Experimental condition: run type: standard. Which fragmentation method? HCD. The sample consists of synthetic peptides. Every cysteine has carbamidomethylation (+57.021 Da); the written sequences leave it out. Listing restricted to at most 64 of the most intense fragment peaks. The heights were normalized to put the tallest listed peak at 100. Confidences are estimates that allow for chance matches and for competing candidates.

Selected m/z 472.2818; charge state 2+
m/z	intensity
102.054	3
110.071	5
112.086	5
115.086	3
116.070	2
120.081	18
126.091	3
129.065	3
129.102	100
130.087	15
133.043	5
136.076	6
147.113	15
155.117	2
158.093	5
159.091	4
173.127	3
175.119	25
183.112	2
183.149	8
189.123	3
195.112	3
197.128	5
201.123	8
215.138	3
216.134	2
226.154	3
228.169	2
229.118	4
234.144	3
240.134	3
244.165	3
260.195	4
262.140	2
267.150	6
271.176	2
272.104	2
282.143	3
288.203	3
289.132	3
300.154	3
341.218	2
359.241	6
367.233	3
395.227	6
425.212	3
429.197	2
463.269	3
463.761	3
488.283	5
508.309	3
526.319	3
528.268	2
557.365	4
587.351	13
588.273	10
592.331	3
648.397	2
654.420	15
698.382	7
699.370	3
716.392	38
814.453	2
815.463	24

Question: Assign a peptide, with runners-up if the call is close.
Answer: KVEVEAIR (almost certain, 99%)

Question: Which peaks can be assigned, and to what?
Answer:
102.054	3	E immonium
110.071	5	?
112.086	5	R-NH3 immonium
115.086	3	?
116.070	2	?
120.081	18	?
126.091	3	?
129.065	3	?
129.102	100	?
130.087	15	?
133.043	5	?
136.076	6	?
147.113	15	?
155.117	2	?
158.093	5	y1-NH3+
159.091	4	?
173.127	3	?
175.119	25	y1+
183.112	2	?
183.149	8	?
189.123	3	?
195.112	3	?
197.128	5	?
201.123	8	?
215.138	3	?
216.134	2	?
226.154	3	?
228.169	2	b2+
229.118	4	?
234.144	3	?
240.134	3	?
244.165	3	?
260.195	4	?
262.140	2	?
267.150	6	?
271.176	2	y2-NH3+
272.104	2	?
282.143	3	int. VEA-H2O
288.203	3	y2+
289.132	3	?
300.154	3	int. VEA
341.218	2	?
359.241	6	y3+
367.233	3	?
395.227	6	?
425.212	3	?
429.197	2	int. EVEA
463.269	3	?
463.761	3	?
488.283	5	y4+
508.309	3	?
526.319	3	?
528.268	2	?
557.365	4	?
587.351	13	y5+
588.273	10	?
592.331	3	?
648.397	2	?
654.420	15	?
698.382	7	y6-H2O+
699.370	3	y6-NH3+
716.392	38	y6+
814.453	2	?
815.463	24	y7+

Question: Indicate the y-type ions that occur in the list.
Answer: y1, y2, y3, y4, y5, y6 and y7.

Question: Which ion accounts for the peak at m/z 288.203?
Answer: At m/z 288.203 the ion is y2+, which denotes the last 2 residues (IR), charge 1+.

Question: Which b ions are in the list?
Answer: b2.